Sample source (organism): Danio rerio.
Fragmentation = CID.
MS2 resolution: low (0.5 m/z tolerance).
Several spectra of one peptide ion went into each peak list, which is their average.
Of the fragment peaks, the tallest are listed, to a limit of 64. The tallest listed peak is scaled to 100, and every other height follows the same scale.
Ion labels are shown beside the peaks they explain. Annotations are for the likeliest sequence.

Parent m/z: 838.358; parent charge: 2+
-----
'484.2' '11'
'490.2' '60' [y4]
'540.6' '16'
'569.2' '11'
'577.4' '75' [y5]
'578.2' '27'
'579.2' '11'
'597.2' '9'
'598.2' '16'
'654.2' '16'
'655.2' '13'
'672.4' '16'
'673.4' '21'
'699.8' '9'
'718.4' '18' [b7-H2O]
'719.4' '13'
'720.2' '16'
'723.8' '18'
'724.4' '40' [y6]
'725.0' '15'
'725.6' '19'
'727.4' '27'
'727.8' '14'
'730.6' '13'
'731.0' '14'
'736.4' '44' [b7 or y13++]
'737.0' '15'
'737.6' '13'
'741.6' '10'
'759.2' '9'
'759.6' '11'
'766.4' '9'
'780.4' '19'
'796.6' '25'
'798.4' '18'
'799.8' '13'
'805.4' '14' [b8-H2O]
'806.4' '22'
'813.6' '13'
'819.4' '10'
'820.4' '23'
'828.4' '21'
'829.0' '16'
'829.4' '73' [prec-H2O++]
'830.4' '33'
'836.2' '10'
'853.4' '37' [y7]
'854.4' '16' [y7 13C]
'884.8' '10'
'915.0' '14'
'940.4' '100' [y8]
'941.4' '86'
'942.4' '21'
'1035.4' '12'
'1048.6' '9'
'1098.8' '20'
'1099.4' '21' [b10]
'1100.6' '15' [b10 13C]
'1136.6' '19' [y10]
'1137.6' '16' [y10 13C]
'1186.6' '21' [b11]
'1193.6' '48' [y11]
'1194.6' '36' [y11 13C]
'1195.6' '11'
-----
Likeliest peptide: GM[Oxidation]YDGPVSEFSPMSR
Confidence: 0.99
Modified residues: oxidation on M2; Chemical formula: C71H106N18O25S2; Calculated mass: 1674.7018 Da; Bonds covered: 7 of 14; Protein: Dihydropyrimidinase-related protein 3 (dpysl3, Q52PJ5); Protein's organism: Danio rerio; Order not shown by the fragments: G1-D4, P6-V7, P12-R15